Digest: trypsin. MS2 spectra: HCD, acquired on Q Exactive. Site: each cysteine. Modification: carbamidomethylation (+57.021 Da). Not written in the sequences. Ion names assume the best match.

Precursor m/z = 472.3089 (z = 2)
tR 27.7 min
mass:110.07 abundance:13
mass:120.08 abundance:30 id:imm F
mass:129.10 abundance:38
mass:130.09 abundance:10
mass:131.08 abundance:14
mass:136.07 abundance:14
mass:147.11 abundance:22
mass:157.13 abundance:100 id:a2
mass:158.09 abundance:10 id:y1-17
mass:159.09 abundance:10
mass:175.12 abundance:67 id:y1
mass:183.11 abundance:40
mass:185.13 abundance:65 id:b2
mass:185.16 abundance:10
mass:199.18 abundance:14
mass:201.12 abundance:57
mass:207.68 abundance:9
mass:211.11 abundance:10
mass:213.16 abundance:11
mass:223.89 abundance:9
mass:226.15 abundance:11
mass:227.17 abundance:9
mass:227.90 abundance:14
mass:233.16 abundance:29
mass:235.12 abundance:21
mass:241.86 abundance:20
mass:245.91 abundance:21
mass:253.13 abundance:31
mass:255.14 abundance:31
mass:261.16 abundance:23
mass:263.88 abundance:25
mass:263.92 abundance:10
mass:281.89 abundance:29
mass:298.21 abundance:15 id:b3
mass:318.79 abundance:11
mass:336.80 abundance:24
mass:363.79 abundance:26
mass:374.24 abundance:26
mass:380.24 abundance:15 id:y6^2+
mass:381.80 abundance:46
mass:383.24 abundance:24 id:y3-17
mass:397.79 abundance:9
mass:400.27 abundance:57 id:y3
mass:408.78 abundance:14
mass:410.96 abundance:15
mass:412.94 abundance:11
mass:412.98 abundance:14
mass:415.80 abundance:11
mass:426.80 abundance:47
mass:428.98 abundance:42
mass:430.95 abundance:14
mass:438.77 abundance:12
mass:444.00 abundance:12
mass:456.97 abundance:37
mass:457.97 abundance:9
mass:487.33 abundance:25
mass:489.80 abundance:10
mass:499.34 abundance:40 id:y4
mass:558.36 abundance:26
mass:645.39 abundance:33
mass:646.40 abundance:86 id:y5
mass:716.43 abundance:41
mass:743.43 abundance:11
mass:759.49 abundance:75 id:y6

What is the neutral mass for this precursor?
A neutral mass of 942.603 Da follows from (m/z − 1.00728) × 2.

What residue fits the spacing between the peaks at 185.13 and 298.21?
Here the gap is 113.08, a match for leucine or isoleucine (L/I) with its residue mass of 113.08.

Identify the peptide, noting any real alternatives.
AILFVPKR (95%)